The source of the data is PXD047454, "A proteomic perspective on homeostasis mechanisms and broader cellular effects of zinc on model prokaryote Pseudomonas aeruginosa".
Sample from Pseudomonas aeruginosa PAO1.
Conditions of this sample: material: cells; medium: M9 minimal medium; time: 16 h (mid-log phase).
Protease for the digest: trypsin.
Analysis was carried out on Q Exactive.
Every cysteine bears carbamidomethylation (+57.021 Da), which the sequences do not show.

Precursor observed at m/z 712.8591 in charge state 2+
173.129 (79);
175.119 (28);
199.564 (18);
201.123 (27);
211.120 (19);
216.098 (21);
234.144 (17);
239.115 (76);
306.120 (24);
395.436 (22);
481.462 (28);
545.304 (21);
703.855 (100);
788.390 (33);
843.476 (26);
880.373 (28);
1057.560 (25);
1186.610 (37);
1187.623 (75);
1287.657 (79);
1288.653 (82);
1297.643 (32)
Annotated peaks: 703.855 -> p-H2O++, 1288.653 -> y(11)+ isotope, 1287.657 -> y(11)+, 239.115 -> b(2)+, 1186.610 -> y(10)+, 175.119 -> y(1)+, 843.476 -> y(7)+, 1057.560 -> y(9)+, 545.304 -> y(4)+, 211.120 -> a(2)+
Peptide candidates: {"HTEDVNALEQIR": "99%"}
PTMs: none
Chemical formula: C59H97N19O22
Precursor mass error: -1.3 ppm
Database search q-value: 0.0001
Precursor neutral mass: 1423.704 Da